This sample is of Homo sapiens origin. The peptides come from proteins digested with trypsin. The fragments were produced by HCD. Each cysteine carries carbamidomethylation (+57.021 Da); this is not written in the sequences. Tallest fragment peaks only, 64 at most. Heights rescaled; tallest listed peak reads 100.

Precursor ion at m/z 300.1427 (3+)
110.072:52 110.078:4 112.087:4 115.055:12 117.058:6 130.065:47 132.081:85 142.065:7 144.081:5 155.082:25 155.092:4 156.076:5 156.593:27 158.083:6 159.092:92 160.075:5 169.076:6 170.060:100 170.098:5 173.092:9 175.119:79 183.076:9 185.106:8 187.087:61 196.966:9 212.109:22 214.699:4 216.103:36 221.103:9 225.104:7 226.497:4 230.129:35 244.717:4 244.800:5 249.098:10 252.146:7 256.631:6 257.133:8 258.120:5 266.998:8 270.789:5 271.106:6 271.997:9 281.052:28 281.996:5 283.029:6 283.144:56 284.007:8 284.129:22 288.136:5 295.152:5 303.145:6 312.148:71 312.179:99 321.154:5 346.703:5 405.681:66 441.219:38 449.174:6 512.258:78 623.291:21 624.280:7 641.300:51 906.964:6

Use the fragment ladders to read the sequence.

The neutral mass of the precursor (m/z 300.1427, 3+) is 897.406 Da.

The y-ion series, read from the C-terminus, with a start of 19.018 (water plus a proton):
y1 175.119: +156.101 = R
y2 312.179: +137.060 = H
y3 441.219: +129.040 = E
y4 512.258: +71.039 = A
y5 641.300: +129.042 = E
Difference between MH+ and the last y ion: 257.11 = a gap (could be A + W, or E + Q, in either order)

Sequence with mass gaps: {257.11}EAEHR.

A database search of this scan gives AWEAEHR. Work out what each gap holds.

AW accounts for the 257.11 gap (calc. 257.116).
Calculated mass 897.409 Da; observed 897.406 Da.

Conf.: secure, 98%
Identified fragments: {"imm. H": 110.072, "imm. R-NH3": 112.087, "y2^2": 156.593, "imm. W": 159.092, "y1": 175.119, "y3-H2O^2": 212.109, "a2": 230.129, "y4^2": 256.631, "b2": 258.120, "y2-NH3": 295.152, "y5-H2O^2": 312.148, "y2": 312.179, "y5^2": 321.154, "y6-NH3^2": 405.681, "y3": 441.219, "y4": 512.258, "y5-H2O": 623.291, "y5-NH3": 624.280, "y5": 641.300}